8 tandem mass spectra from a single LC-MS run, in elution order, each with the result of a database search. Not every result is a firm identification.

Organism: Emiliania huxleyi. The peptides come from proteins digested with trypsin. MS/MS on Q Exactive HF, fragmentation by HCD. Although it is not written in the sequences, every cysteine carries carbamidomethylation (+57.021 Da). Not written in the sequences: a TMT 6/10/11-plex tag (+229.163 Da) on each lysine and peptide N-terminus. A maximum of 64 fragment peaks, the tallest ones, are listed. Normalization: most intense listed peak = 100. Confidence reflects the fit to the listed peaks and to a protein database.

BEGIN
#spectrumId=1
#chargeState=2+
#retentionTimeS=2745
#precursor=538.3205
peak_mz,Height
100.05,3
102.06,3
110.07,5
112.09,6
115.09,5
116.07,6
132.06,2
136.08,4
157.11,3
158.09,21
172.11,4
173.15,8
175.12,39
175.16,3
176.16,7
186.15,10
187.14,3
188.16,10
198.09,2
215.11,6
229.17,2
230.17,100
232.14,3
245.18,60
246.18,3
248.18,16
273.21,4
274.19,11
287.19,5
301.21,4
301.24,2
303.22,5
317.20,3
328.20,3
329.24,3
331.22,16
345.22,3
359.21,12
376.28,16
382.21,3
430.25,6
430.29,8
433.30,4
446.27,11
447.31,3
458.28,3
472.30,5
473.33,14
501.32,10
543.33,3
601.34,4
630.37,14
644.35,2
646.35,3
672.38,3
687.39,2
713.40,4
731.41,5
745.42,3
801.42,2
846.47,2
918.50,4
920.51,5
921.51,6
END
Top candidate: TVAETLGR
Confidence in the match: 95%
Runners-up: none
PTMs: only the fixed ones
Matched intensity: 50%
Ion assignments:
m/z 102.06: imm(E)
m/z 112.09: imm(R-NH3)
m/z 157.11: y1-H2O
m/z 158.09: y1-NH3
m/z 175.12: y1
m/z 215.11: y2-NH3
m/z 230.17: whole tag
m/z 232.14: y2
m/z 303.22: a1
m/z 328.20: y3-NH3
m/z 331.22: b1
m/z 345.22: y3
m/z 430.29: b2
m/z 446.27: y4
m/z 473.33: a3
m/z 501.32: b3
m/z 630.37: b4
m/z 646.35: y6
m/z 713.40: b5-H2O
m/z 731.41: b5
m/z 745.42: y7

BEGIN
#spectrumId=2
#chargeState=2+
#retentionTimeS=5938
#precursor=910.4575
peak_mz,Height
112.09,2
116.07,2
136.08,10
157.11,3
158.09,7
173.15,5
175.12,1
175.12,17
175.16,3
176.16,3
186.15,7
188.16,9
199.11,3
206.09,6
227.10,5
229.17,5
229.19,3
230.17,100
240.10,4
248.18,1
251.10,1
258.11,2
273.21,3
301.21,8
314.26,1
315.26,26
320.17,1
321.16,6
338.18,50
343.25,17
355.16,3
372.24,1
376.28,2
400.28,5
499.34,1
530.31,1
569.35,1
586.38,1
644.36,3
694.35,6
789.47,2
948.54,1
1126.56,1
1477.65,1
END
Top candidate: LPEQQEGDQLDYR
Confidence in the match: 80%
Runners-up: none
Ion assignments:
m/z 112.09: imm(R-NH3)
m/z 136.08: imm(Y)
m/z 157.11: y1-H2O
m/z 158.09: y1-NH3
m/z 175.12: y1
m/z 199.11: int(PE-CO)
m/z 227.10: int(PE)
m/z 230.17: whole tag
m/z 240.10: int(EQ-H2O)
m/z 258.11: int(EQ)
m/z 315.26: a1
m/z 320.17: y2-H2O
m/z 321.16: y2-NH3
m/z 338.18: y2
m/z 343.25: b1
m/z 355.16: int(PEQ)
m/z 569.35: b3
m/z 694.35: y5
m/z 1126.56: b8
m/z 1477.65: y12

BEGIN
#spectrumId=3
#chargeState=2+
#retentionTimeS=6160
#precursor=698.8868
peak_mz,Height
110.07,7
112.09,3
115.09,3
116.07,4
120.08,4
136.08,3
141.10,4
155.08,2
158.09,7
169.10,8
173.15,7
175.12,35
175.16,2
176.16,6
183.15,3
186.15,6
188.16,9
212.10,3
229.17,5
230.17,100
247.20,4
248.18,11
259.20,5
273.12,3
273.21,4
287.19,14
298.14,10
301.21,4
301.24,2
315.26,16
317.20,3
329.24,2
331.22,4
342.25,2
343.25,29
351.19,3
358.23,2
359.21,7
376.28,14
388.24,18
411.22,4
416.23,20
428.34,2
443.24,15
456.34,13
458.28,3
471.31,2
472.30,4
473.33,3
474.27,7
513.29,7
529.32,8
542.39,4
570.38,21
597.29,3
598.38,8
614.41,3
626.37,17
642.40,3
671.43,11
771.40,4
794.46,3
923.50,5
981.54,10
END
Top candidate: GEPLPAELADR
Confidence in the match: 90%
Runners-up: none
PTMs: only the fixed ones
Matched intensity: 50%
Ion assignments:
m/z 112.09: imm(R-NH3)
m/z 158.09: y1-NH3
m/z 175.12: y1
m/z 230.17: whole tag
m/z 259.20: a1
m/z 273.12: y2-NH3
m/z 287.19: b1
m/z 298.14: int(PAE)
m/z 388.24: a2
m/z 411.22: int(LPAE)
m/z 416.23: b2
m/z 474.27: y4
m/z 513.29: b3
m/z 597.29: int(PAELAD)
m/z 598.38: a4
m/z 626.37: b4
m/z 771.40: y7
m/z 794.46: b6
m/z 923.50: b7
m/z 981.54: y9

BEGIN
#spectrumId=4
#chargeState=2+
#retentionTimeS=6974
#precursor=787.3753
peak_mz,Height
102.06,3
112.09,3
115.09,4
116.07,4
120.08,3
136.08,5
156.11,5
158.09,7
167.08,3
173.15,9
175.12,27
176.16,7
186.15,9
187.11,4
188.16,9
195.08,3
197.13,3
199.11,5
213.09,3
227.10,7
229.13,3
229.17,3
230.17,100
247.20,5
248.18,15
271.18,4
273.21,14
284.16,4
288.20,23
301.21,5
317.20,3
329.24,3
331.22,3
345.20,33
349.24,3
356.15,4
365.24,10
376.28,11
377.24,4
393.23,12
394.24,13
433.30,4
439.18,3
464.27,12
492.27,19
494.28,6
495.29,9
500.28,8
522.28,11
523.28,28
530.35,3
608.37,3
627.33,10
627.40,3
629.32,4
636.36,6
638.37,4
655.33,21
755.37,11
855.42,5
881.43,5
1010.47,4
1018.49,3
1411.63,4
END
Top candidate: DFYPEEM[Oxidation]ELR
Confidence in the match: 90%
Runners-up: none
PTMs: oxidation on M7
Matched intensity: 54%
Ion assignments:
m/z 102.06: imm(E)
m/z 112.09: imm(R-NH3)
m/z 120.08: imm(F)
m/z 136.08: imm(Y)
m/z 158.09: y1-NH3
m/z 175.12: y1
m/z 230.17: whole tag
m/z 271.18: y2-NH3
m/z 288.20: y2
m/z 317.20: a1
m/z 345.20: b1
m/z 356.15: int(PEE)
m/z 464.27: a2
m/z 492.27: b2
m/z 500.28: y4-CH4SO
m/z 627.33: a3
m/z 629.32: y5-CH4SO
m/z 655.33: b3
m/z 755.37: parent-CH4SO(2+)
m/z 855.42: y7-CH4SO
m/z 881.43: b5
m/z 1010.47: b6
m/z 1018.49: y8-CH4SO

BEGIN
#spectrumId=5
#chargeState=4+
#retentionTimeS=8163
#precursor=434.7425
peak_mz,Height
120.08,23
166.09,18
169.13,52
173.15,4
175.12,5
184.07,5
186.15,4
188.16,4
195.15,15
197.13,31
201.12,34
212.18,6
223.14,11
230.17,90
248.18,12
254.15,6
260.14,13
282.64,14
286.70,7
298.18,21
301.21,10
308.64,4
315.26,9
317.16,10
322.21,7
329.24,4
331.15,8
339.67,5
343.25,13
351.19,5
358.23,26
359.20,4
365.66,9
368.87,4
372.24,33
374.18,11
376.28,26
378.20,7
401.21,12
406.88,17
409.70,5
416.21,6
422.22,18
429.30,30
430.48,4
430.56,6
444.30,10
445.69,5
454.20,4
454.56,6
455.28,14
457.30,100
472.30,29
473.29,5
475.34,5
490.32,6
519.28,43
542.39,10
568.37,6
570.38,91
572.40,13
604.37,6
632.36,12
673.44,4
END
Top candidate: unassigned

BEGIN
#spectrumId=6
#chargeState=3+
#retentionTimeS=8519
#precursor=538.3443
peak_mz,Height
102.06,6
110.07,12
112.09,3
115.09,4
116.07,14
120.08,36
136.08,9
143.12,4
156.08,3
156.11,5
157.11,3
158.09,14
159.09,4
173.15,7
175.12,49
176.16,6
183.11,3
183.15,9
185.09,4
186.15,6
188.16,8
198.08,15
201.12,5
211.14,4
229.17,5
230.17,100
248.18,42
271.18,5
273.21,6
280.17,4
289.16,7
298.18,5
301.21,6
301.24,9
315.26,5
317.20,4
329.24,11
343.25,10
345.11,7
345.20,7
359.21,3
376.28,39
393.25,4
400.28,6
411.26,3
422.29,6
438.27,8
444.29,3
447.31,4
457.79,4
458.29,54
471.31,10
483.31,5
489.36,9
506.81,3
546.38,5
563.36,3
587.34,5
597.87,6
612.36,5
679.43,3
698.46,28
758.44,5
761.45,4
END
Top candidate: VNKDPISLLR
Confidence in the match: 65%
Runners-up: none
Ion assignments:
m/z 112.09: imm(R-NH3)
m/z 157.11: y1-H2O
m/z 158.09: y1-NH3
m/z 175.12: y1
m/z 230.17: whole tag
m/z 271.18: y2-NH3
m/z 280.17: int(PIS-H2O)
m/z 298.18: int(PIS)
m/z 301.21: y5(2+)
m/z 301.24: a1
m/z 329.24: b1
m/z 411.26: int(PISL)
m/z 458.29: b4(2+)
m/z 506.81: b5(2+)
m/z 563.36: b6(2+)
m/z 587.34: int(NKD)
m/z 597.87: b7-H2O(2+)
m/z 698.46: y6

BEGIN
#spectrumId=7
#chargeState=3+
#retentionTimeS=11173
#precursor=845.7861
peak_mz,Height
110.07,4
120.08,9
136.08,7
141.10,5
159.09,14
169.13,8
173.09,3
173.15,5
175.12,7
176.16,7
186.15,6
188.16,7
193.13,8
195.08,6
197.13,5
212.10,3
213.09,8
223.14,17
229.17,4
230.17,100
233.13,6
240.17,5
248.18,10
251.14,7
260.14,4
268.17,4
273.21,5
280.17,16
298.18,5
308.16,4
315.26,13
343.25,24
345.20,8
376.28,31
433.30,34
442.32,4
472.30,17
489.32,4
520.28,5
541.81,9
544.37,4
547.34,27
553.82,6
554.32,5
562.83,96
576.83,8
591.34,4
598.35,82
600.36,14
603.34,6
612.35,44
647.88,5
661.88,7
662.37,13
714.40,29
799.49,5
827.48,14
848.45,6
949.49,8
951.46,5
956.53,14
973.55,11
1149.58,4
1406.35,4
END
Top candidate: unassigned

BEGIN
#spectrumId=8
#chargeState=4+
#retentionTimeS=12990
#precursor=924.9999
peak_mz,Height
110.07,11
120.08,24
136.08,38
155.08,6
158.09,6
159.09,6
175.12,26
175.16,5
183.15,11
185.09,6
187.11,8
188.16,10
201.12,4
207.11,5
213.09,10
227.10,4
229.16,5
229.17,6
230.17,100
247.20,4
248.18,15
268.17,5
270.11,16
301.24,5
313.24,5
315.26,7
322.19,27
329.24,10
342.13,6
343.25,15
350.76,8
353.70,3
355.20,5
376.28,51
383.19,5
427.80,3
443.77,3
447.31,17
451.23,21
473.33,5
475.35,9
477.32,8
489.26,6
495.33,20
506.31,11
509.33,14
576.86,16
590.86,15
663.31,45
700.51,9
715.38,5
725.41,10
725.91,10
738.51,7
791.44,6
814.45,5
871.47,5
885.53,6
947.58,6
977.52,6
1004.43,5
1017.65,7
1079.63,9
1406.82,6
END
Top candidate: none found